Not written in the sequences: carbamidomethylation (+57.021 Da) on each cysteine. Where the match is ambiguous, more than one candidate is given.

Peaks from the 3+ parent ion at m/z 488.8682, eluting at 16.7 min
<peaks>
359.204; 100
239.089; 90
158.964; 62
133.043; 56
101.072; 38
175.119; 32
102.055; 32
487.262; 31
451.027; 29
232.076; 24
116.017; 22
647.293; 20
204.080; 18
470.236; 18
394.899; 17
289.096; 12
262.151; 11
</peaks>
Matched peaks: y1 = 175.12, y2 = 262.15, y3 = 359.20, y4 = 487.26, y5 = 647.29, b2 = 232.08, y4-NH3 = 470.24, a2 = 204.08, internal CQ = 289.10, imm Q = 101.07, imm E = 102.06, imm C(cam) = 133.04
Best hit: ACQDVDECQPSR
Confidence: confident, 99%
PTMs: only the fixed ones | Elemental formula: C55H89N19O24S2 | Precursor error: +4.0 ppm | Explained intensity: 64% | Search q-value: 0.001 | Taxon: Equus caballus | Neutral mass: 1463.583 Da

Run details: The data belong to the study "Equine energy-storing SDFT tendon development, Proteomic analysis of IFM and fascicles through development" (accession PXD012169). Sample: Equus caballus. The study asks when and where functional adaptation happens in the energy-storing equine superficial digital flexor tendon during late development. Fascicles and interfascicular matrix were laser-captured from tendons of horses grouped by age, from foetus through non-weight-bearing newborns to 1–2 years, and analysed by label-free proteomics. Experimental condition: material: superficial digital flexor tendon interfascicular matrix. Enzymatic digestion was performed using trypsin. Analysis was carried out on Q Exactive.